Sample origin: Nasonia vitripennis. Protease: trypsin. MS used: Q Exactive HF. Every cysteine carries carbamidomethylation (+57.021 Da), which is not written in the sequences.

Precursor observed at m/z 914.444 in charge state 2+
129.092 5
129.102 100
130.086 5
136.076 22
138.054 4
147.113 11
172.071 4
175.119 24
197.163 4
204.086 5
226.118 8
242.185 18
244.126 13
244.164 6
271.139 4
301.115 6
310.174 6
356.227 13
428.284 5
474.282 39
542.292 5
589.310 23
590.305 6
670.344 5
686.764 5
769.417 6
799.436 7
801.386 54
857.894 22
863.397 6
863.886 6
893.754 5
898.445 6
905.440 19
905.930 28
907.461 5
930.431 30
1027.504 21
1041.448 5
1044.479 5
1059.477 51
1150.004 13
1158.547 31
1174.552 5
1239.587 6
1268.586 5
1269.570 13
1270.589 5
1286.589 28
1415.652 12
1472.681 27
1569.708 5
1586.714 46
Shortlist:
#1 IKNGEQVEEPDDWLR (near certain, 99%)
Modified residues: none | Chemical formula: C79H122N22O28 | Monoisotopic mass: 1826.8799 Da | Intensity explained: 67% | Bond coverage: 12 of 14 | Protein's organism: Nasonia vitripennis | Order not fixed by the main ion series: P10-D11, W13-L14
Annotated peaks:
* 175.119 = y1+
* 474.282 = y3+
* 589.310 = y4+
* 801.386 = y6+
* 930.431 = y7+
* 1059.477 = y8+
* 1158.547 = y9+
* 1286.589 = y10+
* 1415.652 = y11+
* 1472.681 = y12+
* 1586.714 = y13+
* 857.894 = y14++
* 242.185 = b2+
* 356.227 = b3+
* 542.292 = b5+
* 670.344 = b6+
* 769.417 = b7+
* 1027.504 = b9+
* 1239.587 = b11+
* 1041.448 = y8-H2O+
* 1268.586 = y10-H2O+
* 1269.570 = y10-NH3+
* 1569.708 = y13-NH3+
* 905.440 = precursor-H2O++
* 905.930 = precursor-NH3++
* 172.071 = internal NG
* 301.115 = internal NGE